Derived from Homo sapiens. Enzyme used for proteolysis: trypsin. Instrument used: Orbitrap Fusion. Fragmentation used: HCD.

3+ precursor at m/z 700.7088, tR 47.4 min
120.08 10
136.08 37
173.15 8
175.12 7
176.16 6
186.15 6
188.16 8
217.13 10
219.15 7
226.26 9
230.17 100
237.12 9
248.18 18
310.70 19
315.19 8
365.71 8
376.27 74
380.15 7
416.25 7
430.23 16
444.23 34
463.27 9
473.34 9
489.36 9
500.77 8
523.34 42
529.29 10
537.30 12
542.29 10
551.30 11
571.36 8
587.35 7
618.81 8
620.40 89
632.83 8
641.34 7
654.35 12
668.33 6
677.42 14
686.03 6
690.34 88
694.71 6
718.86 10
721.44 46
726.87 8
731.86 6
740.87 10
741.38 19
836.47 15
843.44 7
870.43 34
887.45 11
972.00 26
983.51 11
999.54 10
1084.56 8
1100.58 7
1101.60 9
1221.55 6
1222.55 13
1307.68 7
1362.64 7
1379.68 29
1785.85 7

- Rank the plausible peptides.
  [+229.1629]-WGREEITYDTPFK[+229.1629]
Posterior probability: 99%
Other possibilities: nothing close

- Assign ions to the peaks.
  120.08: F immonium
136.08: Y immonium
230.17: cleaved tag
310.70: y3(2+)
315.19: b3(2+)
376.27: y1
380.15: TYD internal
416.25: b1
444.23: b5(2+)
500.77: b6(2+)
523.34: y2
542.29: b7-18(2+)
551.30: b7(2+)
620.40: y3
632.83: b8(2+)
690.34: b9(2+)
694.71: prec-18(3+)
721.44: y4
731.86: b10-18(2+)
740.87: b10(2+)
741.38: b4-17
836.47: y5
870.43: b5-17
887.45: b5
983.51: b6-17
999.54: y6
1084.56: b7-17
1100.58: y7
1362.64: b9-17
1379.68: b9

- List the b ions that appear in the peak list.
  b1, b3, b5, b6, b7, b8, b9 and b10.

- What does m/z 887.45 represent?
  The peak at m/z 887.45 is assigned to b5, which represents the first 5 residues (WGREE), charge 1+.

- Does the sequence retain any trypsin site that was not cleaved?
  1 in total, after R3.

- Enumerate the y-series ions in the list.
  y1, y2, y3, y4, y5, y6 and y7.